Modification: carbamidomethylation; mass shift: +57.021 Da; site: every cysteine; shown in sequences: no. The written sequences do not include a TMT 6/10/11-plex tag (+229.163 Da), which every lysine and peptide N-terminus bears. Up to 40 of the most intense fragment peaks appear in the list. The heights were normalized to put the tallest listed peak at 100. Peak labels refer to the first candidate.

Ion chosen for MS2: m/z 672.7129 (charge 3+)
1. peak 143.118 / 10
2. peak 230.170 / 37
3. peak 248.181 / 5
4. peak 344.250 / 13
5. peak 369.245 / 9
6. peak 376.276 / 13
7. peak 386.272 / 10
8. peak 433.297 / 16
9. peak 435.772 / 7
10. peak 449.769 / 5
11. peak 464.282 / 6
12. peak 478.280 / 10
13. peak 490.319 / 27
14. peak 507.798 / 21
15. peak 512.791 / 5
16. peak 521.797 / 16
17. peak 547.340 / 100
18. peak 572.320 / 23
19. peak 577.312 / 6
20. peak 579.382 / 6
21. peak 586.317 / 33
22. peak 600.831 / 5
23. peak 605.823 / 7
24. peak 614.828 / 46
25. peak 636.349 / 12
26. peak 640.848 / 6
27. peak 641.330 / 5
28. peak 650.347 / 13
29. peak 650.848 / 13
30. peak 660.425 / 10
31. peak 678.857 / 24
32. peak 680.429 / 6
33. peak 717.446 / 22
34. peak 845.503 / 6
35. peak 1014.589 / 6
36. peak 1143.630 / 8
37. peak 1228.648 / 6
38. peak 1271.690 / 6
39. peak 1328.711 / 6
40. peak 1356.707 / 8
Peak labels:
cleaved tag	230.170
y1	376.276
b1	386.272
y2	433.297
b7++	449.769
b8++	478.280
y3	490.319
b9-H2O++	512.791
b9++	521.797
y4	547.340
b10-H2O++	577.312
b3-NH3	579.382
b10++	586.317
b11-H2O++	605.823
b11++	614.828
b12++	650.347
b12++ M+1	650.848
y5	660.425
b13++	678.857
b4-NH3	680.429
y6	717.446
y8	845.503
b11	1228.648
a13	1328.711
b13	1356.707
Assignment: RPITGGSGSEGAGLGGGK - almost certain, 99%
Modified residues: only the fixed ones
Molecular formula: C79[13C]8H148N24[15N]2O28
Calculated mass: 2015.1165 Da
Share of listed intensity explained: 76%
Bond coverage: 12 of 17
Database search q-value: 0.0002
Protein: Four and a half LIM domains protein 3 (Fhl3, A0A8I5ZYD8)
Protein positions: 234-251
Precursor neutral mass: 2015.117 Da
Residues whose order the peaks leave open: P2-S7

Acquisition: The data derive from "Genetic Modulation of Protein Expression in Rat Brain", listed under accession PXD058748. Organism: Rattus norvegicus. Recorded for this sample: material: whole brain. Enzyme: trypsin. Acquired on Orbitrap Fusion with HCD.